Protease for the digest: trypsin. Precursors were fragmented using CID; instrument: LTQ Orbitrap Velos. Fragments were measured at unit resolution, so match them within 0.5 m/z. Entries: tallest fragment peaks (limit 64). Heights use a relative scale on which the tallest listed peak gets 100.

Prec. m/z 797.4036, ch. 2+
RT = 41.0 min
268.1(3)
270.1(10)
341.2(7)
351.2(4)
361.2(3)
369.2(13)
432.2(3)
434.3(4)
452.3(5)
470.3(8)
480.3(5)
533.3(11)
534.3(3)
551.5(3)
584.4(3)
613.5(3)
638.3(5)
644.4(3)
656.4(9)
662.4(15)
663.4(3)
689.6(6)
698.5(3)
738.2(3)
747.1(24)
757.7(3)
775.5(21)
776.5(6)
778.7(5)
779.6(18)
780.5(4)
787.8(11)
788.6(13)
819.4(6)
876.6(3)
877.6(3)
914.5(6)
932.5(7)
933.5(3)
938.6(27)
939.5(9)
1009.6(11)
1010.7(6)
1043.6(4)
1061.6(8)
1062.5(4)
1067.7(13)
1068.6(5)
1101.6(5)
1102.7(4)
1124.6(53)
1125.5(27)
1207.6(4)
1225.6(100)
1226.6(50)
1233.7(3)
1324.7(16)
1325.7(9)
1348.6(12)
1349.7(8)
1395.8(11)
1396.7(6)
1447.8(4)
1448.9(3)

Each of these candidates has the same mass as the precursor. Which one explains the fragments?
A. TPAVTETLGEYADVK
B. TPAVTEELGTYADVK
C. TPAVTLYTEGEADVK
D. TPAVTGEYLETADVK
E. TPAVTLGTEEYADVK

Best fit: D

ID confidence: secure
Peak assignments:
y(3) 361.2
y(4) 432.2
y(5) 533.3
y(6) 662.4
y(7) 775.5
y(8) 938.6
y(9) 1067.7
y(10) 1124.6
y(11) 1225.6
y(11)^2 613.5
y(12) 1324.7
y(13) 1395.8
y(13)^2 698.5
y(14)^2 747.1
b(3) 270.1
b(4) 369.2
b(5) 470.3
b(7) 656.4
b(8) 819.4
b(9) 932.5
b(10) 1061.6
b(12) 1233.7
b(13) 1348.6
b(14) 1447.8
y(6)-18 644.4
y(11)-18 1207.6
b(4)-18 351.2
b(5)-18 452.3
b(7)-18 638.3
b(9)-18 914.5
b(10)-18 1043.6
a(4) 341.2
precursor-18^2 788.6
y(6)+i 663.4
y(7)+i 776.5
b(9)+i 933.5
y(8)+i 939.5
b(10)+i 1062.5
y(9)+i 1068.6
y(10)+i 1125.5
y(11)+i 1226.6
y(12)+i 1325.7
b(13)+i 1349.7
y(13)+i 1396.7
b(14)+i 1448.9